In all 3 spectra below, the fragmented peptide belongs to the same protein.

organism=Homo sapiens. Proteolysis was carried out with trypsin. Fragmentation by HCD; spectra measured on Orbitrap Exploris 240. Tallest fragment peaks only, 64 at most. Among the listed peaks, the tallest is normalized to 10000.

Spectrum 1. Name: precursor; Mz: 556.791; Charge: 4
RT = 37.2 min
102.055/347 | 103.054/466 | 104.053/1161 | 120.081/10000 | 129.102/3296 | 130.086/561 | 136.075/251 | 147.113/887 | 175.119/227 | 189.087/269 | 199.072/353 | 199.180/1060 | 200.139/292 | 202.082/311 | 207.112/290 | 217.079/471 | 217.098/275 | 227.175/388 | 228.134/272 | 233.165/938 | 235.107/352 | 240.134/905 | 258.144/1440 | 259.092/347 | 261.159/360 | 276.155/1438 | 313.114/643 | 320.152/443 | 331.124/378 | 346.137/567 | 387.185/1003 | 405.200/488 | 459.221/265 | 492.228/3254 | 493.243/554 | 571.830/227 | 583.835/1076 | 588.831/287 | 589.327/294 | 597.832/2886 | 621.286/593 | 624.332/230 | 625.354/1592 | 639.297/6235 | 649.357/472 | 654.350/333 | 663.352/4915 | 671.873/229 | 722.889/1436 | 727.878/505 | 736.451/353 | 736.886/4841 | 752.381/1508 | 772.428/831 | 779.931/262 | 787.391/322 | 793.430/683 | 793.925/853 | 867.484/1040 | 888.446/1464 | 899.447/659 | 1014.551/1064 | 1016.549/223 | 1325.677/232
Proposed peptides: {"GGSEKPKRPVSAMFIFSEEK": 0.99}
What each peak is: 102.055 (Imm-E); 104.053 (Imm-M); 120.081 (Imm-F); 129.102 (y1-H2O); 130.086 (y1-NH3); 147.113 (y1); 202.082 (b3); 207.112 (int(FS-CO)); 217.098 (int(FS-H2O)); 233.165 (int(FI-CO)); 235.107 (int(FS)); 258.144 (y2-H2O); 259.092 (int(EE)); 261.159 (int(FI)); 276.155 (y2); 313.114 (b4-H2O); 320.152 (y5(2+)); 331.124 (b4); 387.185 (y3-H2O); 405.200 (y3); 459.221 (b5); 492.228 (y4); 588.831 (b12-H2O(2+)); 589.327 (b12-H2O(2+)+i); 597.832 (b12(2+)); 621.286 (y5-H2O); 639.297 (y5); 654.350 (b13-H2O(2+)); 663.352 (b13(2+)); 727.878 (b14-H2O(2+)); 736.886 (b14(2+)); 752.381 (y6); 793.430 (b15(2+)); 793.925 (b15(2+)+i); 899.447 (y7)

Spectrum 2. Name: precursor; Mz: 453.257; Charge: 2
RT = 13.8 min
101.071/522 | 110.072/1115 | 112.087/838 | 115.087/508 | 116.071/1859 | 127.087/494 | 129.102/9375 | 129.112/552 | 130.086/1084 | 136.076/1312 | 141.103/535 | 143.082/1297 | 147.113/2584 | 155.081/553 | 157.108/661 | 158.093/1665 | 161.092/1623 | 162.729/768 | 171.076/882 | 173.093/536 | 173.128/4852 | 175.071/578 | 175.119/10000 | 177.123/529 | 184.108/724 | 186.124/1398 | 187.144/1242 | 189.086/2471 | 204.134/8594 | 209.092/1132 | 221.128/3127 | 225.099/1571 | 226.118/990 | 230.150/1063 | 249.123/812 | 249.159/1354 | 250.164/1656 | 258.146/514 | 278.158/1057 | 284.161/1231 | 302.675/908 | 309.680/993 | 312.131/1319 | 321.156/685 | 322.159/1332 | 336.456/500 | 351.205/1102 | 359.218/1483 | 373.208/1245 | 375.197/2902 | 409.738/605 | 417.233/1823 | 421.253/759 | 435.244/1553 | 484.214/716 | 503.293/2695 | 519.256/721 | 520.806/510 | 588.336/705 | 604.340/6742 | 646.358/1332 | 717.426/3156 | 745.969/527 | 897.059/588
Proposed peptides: {"STLTKAER": 0.99}
What each peak is: 112.087 (Imm-R-NH3); 129.112 (Imm-R); 157.108 (y1-H2O); 158.093 (y1-NH3); 161.092 (a2); 171.076 (b2-H2O); 175.119 (y1); 189.086 (b2); 284.161 (b3-H2O); 302.675 (y5(2+)); 359.218 (y6(2+)); 375.197 (y3); 409.738 (y7(2+)); 503.293 (y4); 604.340 (y5); 717.426 (y6)

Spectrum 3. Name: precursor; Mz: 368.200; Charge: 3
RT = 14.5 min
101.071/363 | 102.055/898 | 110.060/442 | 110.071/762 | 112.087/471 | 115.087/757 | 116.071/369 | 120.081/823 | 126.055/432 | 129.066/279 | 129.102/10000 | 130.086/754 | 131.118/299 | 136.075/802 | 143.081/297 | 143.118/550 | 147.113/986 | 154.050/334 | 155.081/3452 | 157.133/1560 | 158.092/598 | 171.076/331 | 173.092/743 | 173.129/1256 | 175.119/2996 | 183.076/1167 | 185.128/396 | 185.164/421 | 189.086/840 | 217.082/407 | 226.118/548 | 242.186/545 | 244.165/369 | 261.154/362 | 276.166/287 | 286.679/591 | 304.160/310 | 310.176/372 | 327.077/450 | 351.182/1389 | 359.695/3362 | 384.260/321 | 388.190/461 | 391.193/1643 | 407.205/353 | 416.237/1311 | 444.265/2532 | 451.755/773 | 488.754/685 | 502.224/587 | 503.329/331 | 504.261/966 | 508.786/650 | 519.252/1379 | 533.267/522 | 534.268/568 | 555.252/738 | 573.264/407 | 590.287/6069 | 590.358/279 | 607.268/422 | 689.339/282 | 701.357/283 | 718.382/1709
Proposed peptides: {"EAALKAQSER": 0.99}
What each peak is: 101.071 (Imm-Q); 102.055 (a1); 112.087 (Imm-R-NH3); 158.092 (y1-NH3); 173.092 (a2); 175.119 (y1); 183.076 (b2-H2O); 304.160 (y2); 351.182 (y6-NH3(2+)); 359.695 (y6(2+)); 384.260 (int(AALK)); 391.193 (y3); 416.237 (y7(2+)); 451.755 (y8(2+)); 502.224 (y4-NH3); 519.252 (y4); 573.264 (y5-NH3); 590.287 (y5); 701.357 (y6-NH3); 718.382 (y6)

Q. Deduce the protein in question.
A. Nucleolar transcription factor 1 (UBTF, P17480).

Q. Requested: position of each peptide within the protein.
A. STLTKAER (280-287), GGSEKPKRPVSAMFIFSEEK (402-421), EAALKAQSER (460-469).

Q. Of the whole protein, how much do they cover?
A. Covered residues: 38/764 (5%).